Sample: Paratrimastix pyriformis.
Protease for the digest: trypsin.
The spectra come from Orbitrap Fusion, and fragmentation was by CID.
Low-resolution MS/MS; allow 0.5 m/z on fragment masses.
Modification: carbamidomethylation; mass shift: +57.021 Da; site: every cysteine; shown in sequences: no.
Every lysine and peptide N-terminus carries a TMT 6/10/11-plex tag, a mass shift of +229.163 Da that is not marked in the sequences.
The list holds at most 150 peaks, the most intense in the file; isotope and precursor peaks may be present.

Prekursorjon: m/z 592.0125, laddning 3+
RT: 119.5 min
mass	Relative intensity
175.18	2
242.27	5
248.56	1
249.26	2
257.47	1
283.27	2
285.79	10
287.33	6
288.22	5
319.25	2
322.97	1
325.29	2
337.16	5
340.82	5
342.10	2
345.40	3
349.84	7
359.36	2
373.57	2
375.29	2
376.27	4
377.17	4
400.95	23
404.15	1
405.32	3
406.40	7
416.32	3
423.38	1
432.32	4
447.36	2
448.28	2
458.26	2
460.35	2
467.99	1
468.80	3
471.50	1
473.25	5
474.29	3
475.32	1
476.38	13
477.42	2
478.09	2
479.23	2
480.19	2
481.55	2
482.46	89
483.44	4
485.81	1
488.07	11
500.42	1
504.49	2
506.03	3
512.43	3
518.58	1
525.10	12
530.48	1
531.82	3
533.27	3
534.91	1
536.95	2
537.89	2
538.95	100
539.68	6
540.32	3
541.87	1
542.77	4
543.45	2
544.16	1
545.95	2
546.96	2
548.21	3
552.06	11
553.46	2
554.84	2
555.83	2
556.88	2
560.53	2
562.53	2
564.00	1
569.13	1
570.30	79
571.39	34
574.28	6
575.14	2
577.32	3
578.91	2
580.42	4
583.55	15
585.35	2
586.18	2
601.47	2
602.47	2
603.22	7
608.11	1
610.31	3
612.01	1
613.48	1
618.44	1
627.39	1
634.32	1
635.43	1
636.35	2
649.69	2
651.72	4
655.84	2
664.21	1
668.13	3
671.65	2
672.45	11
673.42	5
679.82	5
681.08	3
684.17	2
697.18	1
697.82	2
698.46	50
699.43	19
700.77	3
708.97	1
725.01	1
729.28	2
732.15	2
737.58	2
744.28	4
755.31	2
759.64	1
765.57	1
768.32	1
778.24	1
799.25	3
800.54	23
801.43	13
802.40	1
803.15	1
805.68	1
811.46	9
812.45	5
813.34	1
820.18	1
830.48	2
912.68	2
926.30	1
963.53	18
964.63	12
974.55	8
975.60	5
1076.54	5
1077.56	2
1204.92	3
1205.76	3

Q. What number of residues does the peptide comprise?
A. Residue count: 13.

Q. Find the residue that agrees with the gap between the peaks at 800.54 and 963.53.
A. Subtraction gives 162.99, which matches the residue mass of tyrosine (Y) (163.06).

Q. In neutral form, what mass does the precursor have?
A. 1773.016 Da. Working: subtract the proton mass 1.00728 from the m/z, then multiply by 3.

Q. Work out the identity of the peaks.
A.
175.18: y1
416.32: y3
473.25: y4
570.30: y5
285.79: y5 2+
698.46: y6
349.84: y6 2+
811.46: y7
406.40: y7 2+
974.55: y8
488.07: y8 2+
552.06: y9 2+
601.47: y10 2+
377.17: b1
476.38: b2
672.45: b4
800.54: b5
400.95: b5 2+
963.53: b6
482.46: b6 2+
538.95: b7 2+
458.26: b2-H2O
477.42: b2 isotope
571.39: y5 isotope
673.42: b4 isotope
801.43: b5 isotope
812.45: y7 isotope
964.63: b6 isotope
975.60: y8 isotope

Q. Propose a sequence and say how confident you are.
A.
1) FVPVQYIQPGQIR - secure

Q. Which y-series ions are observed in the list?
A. y1, y3, y4, y5, y6, y7, y8, y9 and y10.

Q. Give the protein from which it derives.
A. Uncharacterized protein (PAPYR_5337, A0ABQ8UHU9), residues 70 to 82.

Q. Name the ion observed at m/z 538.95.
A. Assignment for m/z 538.95: b7 2+, i.e. the first 7 residues (FVPVQYI), charge 2+.